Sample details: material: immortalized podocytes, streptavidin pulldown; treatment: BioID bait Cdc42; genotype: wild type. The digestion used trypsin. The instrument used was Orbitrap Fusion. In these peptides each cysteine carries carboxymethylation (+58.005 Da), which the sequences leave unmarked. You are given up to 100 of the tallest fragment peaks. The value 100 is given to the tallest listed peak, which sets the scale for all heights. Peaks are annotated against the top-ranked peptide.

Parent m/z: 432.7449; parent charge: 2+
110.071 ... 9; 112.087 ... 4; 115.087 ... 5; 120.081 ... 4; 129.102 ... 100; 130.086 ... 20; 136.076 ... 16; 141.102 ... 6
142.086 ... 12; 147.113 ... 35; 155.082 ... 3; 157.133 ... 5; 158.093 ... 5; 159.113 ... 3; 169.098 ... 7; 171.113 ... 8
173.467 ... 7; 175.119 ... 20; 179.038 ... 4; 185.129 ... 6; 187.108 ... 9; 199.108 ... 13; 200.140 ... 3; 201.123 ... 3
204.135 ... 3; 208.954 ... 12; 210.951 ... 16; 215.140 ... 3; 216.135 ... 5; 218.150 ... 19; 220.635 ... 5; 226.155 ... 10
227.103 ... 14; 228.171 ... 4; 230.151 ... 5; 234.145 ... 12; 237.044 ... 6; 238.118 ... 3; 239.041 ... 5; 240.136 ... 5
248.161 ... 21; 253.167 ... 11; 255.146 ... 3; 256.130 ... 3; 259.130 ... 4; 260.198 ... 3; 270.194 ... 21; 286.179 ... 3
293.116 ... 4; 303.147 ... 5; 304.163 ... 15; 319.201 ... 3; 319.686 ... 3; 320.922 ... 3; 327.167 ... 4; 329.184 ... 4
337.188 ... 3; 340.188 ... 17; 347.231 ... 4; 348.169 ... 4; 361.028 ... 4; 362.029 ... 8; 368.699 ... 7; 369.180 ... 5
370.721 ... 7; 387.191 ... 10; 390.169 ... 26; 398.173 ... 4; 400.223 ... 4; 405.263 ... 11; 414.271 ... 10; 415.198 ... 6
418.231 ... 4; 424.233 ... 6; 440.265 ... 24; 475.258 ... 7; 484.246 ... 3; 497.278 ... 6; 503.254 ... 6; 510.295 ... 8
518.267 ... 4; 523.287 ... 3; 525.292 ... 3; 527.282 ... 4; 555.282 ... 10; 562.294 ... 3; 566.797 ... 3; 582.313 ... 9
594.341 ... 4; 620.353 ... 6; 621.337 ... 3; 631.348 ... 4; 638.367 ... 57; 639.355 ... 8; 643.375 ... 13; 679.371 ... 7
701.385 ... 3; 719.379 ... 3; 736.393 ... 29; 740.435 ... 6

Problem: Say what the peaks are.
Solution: 147.113 y1 +K; 234.145 y2 +S; 347.231 y3 +I; 510.295 y4 +Y; 736.393 y6 +PE; 368.699 y6++; 226.155 b2 +KP; 518.267 b4 +EY; 631.348 b5 +I; 129.102 y1-H2O; 130.086 y1-NH3; 216.135 y2-H2O; 621.337 y5-H2O; 337.188 b3-H2O; 424.233 parent-NH3++; 136.076 imm Y

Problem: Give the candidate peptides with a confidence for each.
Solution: KPEYISK, secure, 99%

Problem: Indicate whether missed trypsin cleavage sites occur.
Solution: Missed cleavages: none.

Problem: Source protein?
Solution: Nucleolar GTP-binding protein 2 (GNL2, Q13823), residues 402 to 408.

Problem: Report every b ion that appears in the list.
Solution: b2, b4 and b5.

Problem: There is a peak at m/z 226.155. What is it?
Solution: For m/z 226.155, the assignment is b2: the first 2 residues (KP), charge 1+.